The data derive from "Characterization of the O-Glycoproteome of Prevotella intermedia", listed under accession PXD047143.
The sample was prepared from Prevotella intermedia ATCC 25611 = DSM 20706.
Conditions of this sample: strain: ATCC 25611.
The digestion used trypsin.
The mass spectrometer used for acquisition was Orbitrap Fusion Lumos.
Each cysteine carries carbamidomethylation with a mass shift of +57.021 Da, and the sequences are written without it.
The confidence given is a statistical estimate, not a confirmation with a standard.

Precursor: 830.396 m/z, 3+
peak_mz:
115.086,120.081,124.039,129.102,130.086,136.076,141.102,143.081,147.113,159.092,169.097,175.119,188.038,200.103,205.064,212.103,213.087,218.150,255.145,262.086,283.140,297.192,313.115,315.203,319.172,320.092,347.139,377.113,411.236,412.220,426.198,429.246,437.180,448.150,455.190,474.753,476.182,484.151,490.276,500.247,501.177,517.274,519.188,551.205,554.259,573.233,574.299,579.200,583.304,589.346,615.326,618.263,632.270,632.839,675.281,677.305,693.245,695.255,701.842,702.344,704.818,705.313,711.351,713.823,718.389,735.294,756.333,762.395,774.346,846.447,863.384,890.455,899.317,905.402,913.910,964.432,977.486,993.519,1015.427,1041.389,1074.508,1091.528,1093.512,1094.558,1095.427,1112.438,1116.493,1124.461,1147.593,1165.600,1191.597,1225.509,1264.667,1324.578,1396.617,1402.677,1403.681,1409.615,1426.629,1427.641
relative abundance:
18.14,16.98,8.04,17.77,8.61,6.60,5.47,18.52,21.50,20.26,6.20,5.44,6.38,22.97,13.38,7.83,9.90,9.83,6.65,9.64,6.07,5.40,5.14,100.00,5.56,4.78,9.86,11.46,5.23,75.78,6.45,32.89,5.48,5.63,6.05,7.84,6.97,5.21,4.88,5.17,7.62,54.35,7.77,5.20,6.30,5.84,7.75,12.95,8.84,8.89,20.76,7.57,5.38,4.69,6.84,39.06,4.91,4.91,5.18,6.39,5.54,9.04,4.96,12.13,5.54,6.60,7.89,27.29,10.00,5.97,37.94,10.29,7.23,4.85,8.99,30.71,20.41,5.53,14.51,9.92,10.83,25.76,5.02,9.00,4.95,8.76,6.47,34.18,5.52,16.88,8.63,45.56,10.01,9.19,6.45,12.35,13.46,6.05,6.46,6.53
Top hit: [Gln->pyro-Glu]-QKHLVEQFTAVTCTWCPTGSR
Match confidence: high, 99%
Modified residues: cyclisation to pyroglutamate on the N-terminus
Elemental formula: C108H165N31O33S2
Theoretical neutral mass: 2488.1627 Da
Intensity explained: 31%
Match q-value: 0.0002
Neutral mass: 2488.166 Da
Order taken from the database: Q1-L4, P17-T18, G19-S20
Annotated peaks: 517.274 -> y5, 1225.509 -> y10, 677.305 -> y6, 863.384 -> y7, 1124.461 -> y9, 964.432 -> y8, 159.092 -> immonium W, 120.081 -> immonium F, 1165.600 -> b10, 1264.667 -> b11, 1324.578 -> y11, 1094.558 -> b9, 589.346 -> b5, 583.304 -> b10++, 574.299 -> b10-H2O++, 846.447 -> b7, 319.172 -> y3, 718.389 -> b6, 993.519 -> b8, 1147.593 -> b10-H2O, 175.119 -> y1, 500.247 -> y5-NH3, 490.276 -> b4, 632.839 -> b11++